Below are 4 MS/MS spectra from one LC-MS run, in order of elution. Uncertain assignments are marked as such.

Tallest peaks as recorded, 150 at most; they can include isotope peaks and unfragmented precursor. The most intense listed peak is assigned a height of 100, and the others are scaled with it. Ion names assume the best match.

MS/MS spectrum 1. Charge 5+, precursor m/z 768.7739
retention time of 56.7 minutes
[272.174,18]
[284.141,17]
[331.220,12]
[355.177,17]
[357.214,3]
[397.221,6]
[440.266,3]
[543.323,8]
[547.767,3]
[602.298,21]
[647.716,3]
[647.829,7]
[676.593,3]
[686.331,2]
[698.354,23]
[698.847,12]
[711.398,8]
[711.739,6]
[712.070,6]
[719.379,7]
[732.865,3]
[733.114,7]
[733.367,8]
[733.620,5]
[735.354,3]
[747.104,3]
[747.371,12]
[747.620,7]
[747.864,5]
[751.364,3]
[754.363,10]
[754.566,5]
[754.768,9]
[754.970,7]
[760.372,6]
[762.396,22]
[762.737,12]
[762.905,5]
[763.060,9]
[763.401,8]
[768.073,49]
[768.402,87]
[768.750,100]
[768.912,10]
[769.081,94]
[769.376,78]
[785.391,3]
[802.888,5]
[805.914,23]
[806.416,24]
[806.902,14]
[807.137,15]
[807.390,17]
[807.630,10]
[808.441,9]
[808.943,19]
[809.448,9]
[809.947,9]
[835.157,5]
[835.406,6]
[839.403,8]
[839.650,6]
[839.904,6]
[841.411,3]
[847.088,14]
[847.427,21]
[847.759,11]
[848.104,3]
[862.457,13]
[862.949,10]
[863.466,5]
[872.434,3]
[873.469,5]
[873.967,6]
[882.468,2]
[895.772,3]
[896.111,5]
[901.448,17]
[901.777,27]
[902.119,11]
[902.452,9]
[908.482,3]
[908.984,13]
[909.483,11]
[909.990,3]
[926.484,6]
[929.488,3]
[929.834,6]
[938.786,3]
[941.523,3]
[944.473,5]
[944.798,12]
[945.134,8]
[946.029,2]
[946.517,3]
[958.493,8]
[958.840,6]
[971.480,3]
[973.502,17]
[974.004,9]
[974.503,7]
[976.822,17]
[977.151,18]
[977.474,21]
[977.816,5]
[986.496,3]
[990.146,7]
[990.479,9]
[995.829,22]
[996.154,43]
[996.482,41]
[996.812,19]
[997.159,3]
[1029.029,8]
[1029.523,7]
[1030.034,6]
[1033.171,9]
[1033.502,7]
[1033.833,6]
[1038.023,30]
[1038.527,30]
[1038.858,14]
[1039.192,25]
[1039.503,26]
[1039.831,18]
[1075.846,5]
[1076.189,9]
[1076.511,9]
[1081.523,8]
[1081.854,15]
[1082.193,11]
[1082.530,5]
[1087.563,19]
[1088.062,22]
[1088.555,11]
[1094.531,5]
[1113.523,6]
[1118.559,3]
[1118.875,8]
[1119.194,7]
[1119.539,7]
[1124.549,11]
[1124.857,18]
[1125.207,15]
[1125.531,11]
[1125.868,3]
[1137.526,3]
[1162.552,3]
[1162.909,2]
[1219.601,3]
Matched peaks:
- 647.829: y10++
- 698.354: y11++ +T
- 762.396: y12++ +K
- 805.914: y13++ +S
- 862.457: y14++ +I
- 926.484: y15++ +Q
- 847.088: y20+++
- 901.448: y21+++ +Y
- 944.473: y22+++ +E
- 976.822: y23+++ +P
- 995.829: y24+++ +G
- 1081.523: y26+++ +QE
- 1124.549: y27+++ +E
- 754.363: y30^5 +PWI
- 355.177: b3 +APW
- 1137.526: b10
- 397.221: internal PWI
- 754.566: y30^5 isotope
- 754.768: y30^5 2nd isotope
- 754.970: y30^5 3rd isotope
- 806.416: y13++ isotope
- 847.427: y20+++ isotope
- 847.759: y20+++ 2nd isotope
- 901.777: y21+++ isotope
- 902.119: y21+++ 2nd isotope
- 902.452: y21+++ 3rd isotope
- 977.151: y23+++ isotope
- 1081.854: y26+++ isotope
- 1082.193: y26+++ 2nd isotope
- 1082.530: y26+++ 3rd isotope
Candidates, best first:
1. APWIEQEGPEYWDRETQISKTNTQTYRENLR via the M+1 peak [very likely, 90%]

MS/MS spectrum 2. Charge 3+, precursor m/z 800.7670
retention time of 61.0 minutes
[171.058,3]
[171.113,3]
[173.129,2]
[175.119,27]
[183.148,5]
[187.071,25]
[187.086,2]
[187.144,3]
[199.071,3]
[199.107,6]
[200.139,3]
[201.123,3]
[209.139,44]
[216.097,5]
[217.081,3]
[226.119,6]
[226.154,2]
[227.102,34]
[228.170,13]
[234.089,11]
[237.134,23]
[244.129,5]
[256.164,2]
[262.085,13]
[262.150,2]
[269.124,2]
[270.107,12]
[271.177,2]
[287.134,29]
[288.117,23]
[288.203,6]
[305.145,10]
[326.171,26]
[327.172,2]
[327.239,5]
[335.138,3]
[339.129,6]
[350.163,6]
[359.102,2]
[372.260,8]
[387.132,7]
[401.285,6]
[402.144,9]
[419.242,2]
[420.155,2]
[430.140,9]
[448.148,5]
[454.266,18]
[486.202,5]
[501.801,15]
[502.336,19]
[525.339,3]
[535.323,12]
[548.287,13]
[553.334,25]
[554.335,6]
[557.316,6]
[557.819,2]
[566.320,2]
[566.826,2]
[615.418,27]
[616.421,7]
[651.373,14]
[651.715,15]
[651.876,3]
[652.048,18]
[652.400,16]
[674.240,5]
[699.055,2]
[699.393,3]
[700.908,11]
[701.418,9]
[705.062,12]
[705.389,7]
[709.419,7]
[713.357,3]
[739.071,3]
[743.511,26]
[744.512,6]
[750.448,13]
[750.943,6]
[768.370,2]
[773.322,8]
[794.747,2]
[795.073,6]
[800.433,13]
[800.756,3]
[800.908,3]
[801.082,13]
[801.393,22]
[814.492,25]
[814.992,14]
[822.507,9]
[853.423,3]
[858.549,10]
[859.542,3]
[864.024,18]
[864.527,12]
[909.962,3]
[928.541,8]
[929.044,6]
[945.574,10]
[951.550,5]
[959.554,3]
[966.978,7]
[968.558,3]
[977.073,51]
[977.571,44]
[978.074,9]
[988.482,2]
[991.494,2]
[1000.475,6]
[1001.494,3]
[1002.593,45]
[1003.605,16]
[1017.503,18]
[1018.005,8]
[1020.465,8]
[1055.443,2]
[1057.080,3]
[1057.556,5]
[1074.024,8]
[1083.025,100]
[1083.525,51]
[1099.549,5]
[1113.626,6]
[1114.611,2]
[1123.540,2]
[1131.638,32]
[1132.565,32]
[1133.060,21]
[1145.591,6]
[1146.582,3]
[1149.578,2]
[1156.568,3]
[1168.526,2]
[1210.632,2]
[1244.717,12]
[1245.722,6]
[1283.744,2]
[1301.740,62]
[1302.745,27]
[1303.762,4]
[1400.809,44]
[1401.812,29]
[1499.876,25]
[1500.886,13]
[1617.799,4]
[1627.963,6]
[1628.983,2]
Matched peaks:
- 175.119: y1 +R
- 288.203: y2 +L
- 401.285: y3 +I
- 502.336: y4 +T
- 615.418: y5 +L
- 743.511: y6 +K
- 372.260: y6++
- 858.549: y7 +D
- 945.574: y8 +S
- 1002.593: y9 +G
- 501.801: y9++
- 1131.638: y10 +E
- 566.320: y10++
- 1244.717: y11 +L
- 1301.740: y12 +G
- 651.373: y12++
- 1400.809: y13 +V
- 700.908: y13++
- 1499.876: y14 +V
- 750.448: y14++
- 1627.963: y15 +K
- 814.492: y15++
- 864.024: y16++ +V
- 928.541: y17++ +E
- 977.073: y18++ +P
- 1057.080: y19++ +C[Carbamidomethyl]
- 705.062: y19+++
- 187.071: b2 +AD
- 288.117: b3 +T
- 448.148: b4 +C[Carbamidomethyl]
- 674.240: b6 +PE
- 773.322: b7 +V
- 1000.475: b9 +KV
- 1099.549: b10 +V
- 1156.568: b11 +G
- 271.177: y2-NH3
- 1113.626: y10-H2O
- 1114.611: y10-NH3
- 557.316: y10-H2O++
- 1283.744: y12-H2O
- 968.558: y18-NH3++
- 270.107: b3-H2O
- 430.140: b4-H2O
- 991.494: b19-H2O++
- 420.155: a4
- 171.113: internal GL
- 199.071: internal DT-H2O
- 199.107: internal PE-CO
- 217.081: internal DT
- 227.102: internal PE
- 228.170: internal VK
- 234.089: internal TC[Carbamidomethyl]-CO
- 244.129: internal DK
- 256.164: internal VVG
- 262.085: internal TC[Carbamidomethyl]
- 326.171: internal PEV
- 327.239: internal VKV
- 387.132: internal C[Carbamidomethyl]PE
- 454.266: internal PEVK
- 486.202: internal C[Carbamidomethyl]PEV
- 553.334: internal PEVKV
- 652.400: internal PEVKVV
- 327.172: internal PEV isotope
- 554.335: internal PEVKV isotope
- 557.819: y10-H2O++ isotope
- 566.826: y10++ isotope
- 616.421: y5 isotope
- 651.876: y12++ isotope
- 744.512: y6 isotope
- 750.943: y14++ isotope
- 814.992: y15++ isotope
- 864.527: y16++ isotope
- 929.044: y17++ isotope
- 977.571: y18++ isotope
- 978.074: y18++ 2nd isotope
- 1003.605: y9 isotope
- 1245.722: y11 isotope
- 1302.745: y12 isotope
- 1401.812: y13 isotope
- 1500.886: y14 isotope
Candidates, best first:
1. ADTC[Carbamidomethyl]PEVKVVGLEGSDKLTILR [near certain, 99%]

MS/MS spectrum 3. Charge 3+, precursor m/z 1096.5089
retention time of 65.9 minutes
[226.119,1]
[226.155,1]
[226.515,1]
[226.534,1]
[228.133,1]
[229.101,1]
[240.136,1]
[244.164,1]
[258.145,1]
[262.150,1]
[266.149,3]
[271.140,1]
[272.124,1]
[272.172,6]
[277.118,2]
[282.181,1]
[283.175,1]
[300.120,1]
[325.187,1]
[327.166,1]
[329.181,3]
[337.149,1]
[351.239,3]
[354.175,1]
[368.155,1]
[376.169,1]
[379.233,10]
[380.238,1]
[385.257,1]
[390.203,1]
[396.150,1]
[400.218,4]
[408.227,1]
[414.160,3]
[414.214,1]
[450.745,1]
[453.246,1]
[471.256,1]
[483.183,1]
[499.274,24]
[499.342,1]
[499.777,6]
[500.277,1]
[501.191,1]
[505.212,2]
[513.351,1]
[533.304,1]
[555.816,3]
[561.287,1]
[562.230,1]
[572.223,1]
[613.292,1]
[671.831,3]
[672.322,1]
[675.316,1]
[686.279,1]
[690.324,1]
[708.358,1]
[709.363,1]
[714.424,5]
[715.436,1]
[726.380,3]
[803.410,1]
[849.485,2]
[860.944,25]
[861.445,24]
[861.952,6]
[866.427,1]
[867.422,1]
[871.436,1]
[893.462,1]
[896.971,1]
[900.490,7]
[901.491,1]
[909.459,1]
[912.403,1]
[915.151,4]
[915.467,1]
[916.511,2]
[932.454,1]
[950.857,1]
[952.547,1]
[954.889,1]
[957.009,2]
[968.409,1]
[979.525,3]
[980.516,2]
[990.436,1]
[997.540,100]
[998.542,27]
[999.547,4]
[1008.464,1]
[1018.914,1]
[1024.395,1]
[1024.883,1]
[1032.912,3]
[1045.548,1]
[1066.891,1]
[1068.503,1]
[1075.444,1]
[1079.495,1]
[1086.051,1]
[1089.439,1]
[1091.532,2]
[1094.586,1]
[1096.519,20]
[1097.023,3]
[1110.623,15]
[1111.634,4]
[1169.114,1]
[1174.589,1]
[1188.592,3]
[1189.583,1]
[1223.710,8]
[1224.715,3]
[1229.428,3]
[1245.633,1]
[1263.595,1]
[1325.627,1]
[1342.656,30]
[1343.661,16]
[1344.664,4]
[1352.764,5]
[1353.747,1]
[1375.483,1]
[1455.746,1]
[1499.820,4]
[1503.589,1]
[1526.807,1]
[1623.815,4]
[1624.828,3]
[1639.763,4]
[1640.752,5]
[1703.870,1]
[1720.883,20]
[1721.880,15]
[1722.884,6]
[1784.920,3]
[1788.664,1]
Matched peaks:
- 272.172: y2 +PR
- 385.257: y3 +I
- 513.351: y4 +K
- 714.424: y6 +SN
- 900.490: y8 +GE
- 450.745: y8++
- 997.540: y9 +P
- 499.274: y9++
- 1110.623: y10 +L
- 555.816: y10++
- 1223.710: y11 +L
- 1352.764: y12 +E
- 1499.820: y13 +F
- 1784.920: y16 +GPM
- 957.009: y17++ +K
- 1086.051: y19++ +EE
- 1375.483: b12
- 1503.589: b13 +K
- 968.409: b17++
- 1032.912: b18++ +E
- 1089.439: b19++ +L
- 979.525: y9-H2O
- 1229.428: b11-NH3
- 1024.395: b18-NH3++
- 1096.519: precursor+++
- 229.101: internal PM
- 240.136: internal EK-H2O
- 258.145: internal EK
- 277.118: internal FE
- 283.175: internal KGP
- 300.120: internal PDS
- 376.169: internal PMF
- 390.203: internal FEL
- 414.160: internal PDSN
- 414.214: internal KGPM
- 501.191: internal PDSNS
- 505.212: internal PMFE
- 613.292: internal PGESNK
- 499.777: y9++ isotope
- 500.277: y9++ 2nd isotope
- 901.491: y8 isotope
- 998.542: y9 isotope
- 999.547: y9 2nd isotope
- 1111.634: y10 isotope
- 1224.715: y11 isotope
Candidates, best first:
1. [Carbamyl]-NPDSNSAN[Deamidated]C[Carbamidomethyl]LEEKGPMFELLPGESNKIPR [long shot, 30%]
2. [Carbamyl]-NPDSN[Deamidated]SANC[Carbamidomethyl]LEEKGPMFELLPGESNKIPR [long shot, 30%]
3. [Carbamyl]-N[Deamidated]PDSNSANC[Carbamidomethyl]LEEKGPMFELLPGESNKIPR [long shot, 25%]
Too few site-determining ions to place the modification firmly.

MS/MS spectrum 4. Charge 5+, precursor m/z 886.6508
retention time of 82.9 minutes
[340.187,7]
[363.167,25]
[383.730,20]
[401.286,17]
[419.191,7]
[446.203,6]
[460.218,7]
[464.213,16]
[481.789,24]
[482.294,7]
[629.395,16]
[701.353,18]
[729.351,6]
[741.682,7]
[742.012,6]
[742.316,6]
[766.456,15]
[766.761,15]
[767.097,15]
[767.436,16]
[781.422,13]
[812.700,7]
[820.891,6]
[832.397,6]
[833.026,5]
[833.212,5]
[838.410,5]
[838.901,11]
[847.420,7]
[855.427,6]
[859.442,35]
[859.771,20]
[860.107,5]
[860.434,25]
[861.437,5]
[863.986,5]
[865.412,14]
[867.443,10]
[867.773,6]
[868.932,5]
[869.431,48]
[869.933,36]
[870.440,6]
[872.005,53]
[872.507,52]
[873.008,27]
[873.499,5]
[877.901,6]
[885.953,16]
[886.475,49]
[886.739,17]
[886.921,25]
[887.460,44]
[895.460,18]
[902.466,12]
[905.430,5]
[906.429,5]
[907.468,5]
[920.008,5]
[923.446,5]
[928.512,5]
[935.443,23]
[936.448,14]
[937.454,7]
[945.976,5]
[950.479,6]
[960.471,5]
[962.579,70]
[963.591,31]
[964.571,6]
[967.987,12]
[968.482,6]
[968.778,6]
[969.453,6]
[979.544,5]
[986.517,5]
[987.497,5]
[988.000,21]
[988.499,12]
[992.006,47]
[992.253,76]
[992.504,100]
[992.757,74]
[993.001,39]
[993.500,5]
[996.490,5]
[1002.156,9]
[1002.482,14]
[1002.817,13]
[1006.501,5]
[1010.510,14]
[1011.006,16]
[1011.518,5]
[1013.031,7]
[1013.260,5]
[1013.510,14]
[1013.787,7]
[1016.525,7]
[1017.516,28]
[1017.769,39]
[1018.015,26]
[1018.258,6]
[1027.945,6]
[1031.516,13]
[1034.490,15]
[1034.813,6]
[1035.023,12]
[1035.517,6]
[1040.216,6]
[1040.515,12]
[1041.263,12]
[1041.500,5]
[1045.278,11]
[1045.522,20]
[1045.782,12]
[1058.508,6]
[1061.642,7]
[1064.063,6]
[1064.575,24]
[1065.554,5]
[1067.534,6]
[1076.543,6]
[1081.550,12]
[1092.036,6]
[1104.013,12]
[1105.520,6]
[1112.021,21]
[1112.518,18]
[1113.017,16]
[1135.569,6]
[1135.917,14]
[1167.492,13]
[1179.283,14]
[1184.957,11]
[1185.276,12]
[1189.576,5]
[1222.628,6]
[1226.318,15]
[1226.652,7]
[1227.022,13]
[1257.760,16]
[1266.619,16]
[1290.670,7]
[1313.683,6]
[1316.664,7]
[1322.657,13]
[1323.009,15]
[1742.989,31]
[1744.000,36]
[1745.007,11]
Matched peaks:
- 401.286: y3 +RII
- 629.395: y5 +LD
- 766.456: y6 +H
- 383.730: y6++
- 962.579: y8 +PV
- 481.789: y8++
- 1061.642: y9 +V
- 1257.760: y11 +PV
- 1742.989: y15
- 872.005: y15++
- 766.761: y19+++
- 1010.510: y25+++
- 1135.569: y28+++ +YIV
- 363.167: b3 +YAQ
- 464.213: b4 +T
- 446.203: b4-H2O
- 482.294: y8++ isotope
- 767.097: y19+++ isotope
- 767.436: y19+++ 2nd isotope
- 872.507: y15++ isotope
- 873.008: y15++ 2nd isotope
- 963.591: y8 isotope
- 1744.000: y15 isotope
- 1745.007: y15 2nd isotope
Candidates, best first:
1. YAQTPANMFYIVAC[Carbamidomethyl]DNRDQRRDPPQYPVVPVHLDRII via the M+1 peak [likely, 80%]

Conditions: The material is from Homo sapiens. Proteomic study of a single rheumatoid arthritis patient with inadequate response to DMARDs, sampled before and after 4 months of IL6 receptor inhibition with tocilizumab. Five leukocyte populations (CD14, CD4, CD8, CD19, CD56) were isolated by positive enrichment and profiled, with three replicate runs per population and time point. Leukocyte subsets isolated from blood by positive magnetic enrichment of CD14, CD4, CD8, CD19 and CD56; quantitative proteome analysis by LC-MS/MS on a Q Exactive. Sample conditions: clinical group: rheumatoid arthritis; material: CD14+ monocytes; method: LC-MS/MS Q Exactive. MS/MS fragmentation: HCD.